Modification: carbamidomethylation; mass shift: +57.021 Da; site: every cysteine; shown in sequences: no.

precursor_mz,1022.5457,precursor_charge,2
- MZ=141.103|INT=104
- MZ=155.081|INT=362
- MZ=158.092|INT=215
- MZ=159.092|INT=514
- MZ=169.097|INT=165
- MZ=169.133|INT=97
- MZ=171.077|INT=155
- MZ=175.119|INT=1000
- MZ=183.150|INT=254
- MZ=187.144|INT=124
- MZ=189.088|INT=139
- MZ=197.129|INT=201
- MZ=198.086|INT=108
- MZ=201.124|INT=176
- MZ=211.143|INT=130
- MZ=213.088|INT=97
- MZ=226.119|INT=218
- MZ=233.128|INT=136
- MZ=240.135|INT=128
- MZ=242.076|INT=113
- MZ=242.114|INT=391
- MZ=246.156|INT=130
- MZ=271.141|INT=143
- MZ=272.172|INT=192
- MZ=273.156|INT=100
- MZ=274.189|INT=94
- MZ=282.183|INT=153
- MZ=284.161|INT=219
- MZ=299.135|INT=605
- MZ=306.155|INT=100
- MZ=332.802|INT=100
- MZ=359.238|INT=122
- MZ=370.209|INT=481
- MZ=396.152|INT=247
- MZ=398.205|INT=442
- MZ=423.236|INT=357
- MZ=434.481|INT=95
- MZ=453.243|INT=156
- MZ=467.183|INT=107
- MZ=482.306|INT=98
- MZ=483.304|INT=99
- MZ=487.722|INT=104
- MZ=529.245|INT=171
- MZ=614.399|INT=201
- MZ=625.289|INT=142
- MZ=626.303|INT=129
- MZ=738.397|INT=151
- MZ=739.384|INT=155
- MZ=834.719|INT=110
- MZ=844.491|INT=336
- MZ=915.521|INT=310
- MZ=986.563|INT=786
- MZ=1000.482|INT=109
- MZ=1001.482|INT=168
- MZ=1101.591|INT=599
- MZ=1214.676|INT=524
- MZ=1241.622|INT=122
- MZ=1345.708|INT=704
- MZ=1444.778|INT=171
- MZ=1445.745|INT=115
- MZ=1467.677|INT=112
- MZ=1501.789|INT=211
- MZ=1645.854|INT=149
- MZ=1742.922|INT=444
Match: STIPGSGVMLDAATEAAIIAR
Confidence: 99%
PTMs: none
Backbone bonds with an ion: 15 of 20
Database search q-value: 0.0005
Protein's organism: Chlamydomonas reinhardtii
Order not fixed by the main ion series: S1-T2, G5-S6, T14-E15, A16-I18
Marked peaks:
y1: 175.119
y10: 986.563
y13: 1345.708
internal-PGSG: 299.135
y11: 1101.591
y12: 1214.676
y18: 1742.922
internal-PGSGV: 398.205
internal-PGS: 242.114
internal-PG: 155.081
y8: 844.491
y9: 915.521
internal-IP-CO: 183.150
b3-H2O: 284.161
y1-NH3: 158.092
y15: 1501.789
y6: 614.399
y14: 1444.778
internal-PGSGVM: 529.245
b2-H2O: 171.077
y17: 1645.854
b2: 189.088
internal-IP: 211.143
y2: 246.156
y3: 359.238

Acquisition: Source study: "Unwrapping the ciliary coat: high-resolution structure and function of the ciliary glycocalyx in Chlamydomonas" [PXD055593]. Derived from Chlamydomonas reinhardtii. Experimental condition: strain: M32; genotype: wild type; material: isolated cilia. Cleaved with trypsin. Fragmentation: HCD; instrument: Q Exactive HF.